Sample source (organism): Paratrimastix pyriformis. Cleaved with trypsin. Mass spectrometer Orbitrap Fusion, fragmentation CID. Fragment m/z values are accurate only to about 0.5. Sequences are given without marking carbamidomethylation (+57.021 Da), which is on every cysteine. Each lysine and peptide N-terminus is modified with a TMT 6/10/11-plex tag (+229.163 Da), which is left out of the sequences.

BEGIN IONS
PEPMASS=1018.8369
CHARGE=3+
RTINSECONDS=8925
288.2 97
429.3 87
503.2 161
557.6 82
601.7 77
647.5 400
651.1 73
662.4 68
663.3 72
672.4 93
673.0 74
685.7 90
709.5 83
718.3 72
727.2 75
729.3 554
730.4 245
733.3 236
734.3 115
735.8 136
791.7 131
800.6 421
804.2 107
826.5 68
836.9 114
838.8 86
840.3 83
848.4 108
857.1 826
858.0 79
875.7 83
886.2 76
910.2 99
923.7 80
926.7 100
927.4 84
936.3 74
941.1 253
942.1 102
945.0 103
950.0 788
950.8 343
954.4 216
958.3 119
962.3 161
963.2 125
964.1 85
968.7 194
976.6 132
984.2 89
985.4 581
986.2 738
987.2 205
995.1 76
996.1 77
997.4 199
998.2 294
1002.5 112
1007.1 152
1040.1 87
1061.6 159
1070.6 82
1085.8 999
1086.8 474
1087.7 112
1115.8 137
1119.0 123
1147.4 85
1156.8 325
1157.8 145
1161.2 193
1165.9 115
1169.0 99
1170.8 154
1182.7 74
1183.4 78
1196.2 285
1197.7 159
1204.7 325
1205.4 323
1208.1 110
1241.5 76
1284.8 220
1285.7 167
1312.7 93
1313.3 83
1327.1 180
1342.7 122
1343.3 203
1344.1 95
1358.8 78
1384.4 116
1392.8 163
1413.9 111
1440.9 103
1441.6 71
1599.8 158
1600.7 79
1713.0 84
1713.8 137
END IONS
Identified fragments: y2 +LR at 288.2, y5 +QMD at 662.4, y6 +A at 733.3, y10 at 1085.8, y11 +A at 1156.8, y12 +W at 1342.7, y16^2+ at 886.2, b3 +EGS at 503.2, b5 +PE at 729.3, b6 +P at 826.5, b7 +Q at 954.4, b10 +CGI at 1284.8, b11 +E at 1413.9, b13 +GE at 1599.8, b13^2+ at 800.6, b14 +I at 1713.0, b14^2+ at 857.1, b15^2+ +W at 950.0, b16^2+ +A at 985.4, b23^2+ at 1327.1, b24^2+ +D at 1384.4, b25^2+ +L at 1440.9, b15-H2O^2+ at 941.1, b16-H2O^2+ at 976.6, b5 isotope at 730.4, y6 isotope at 734.3, y10 isotope at 1086.8, y11 isotope at 1157.8, b10 isotope at 1285.7, b13 isotope at 1600.7
Possible peptides: {"EGSPEPQCGIEGEIWAAPLAAQMDLR": "99%"}
Mods: only the fixed ones | Molecular formula: C129[13C]4H209N34[15N]O43S2 | Theoretical neutral mass: 3053.4789 Da | Mass error: +3.2 ppm | Explained intensity: 46% | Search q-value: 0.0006 | Protein: Uncharacterized protein (PAPYR_1154, A0ABQ8US92) | Position in protein: 197-222 | Neutral mass: 3053.489 Da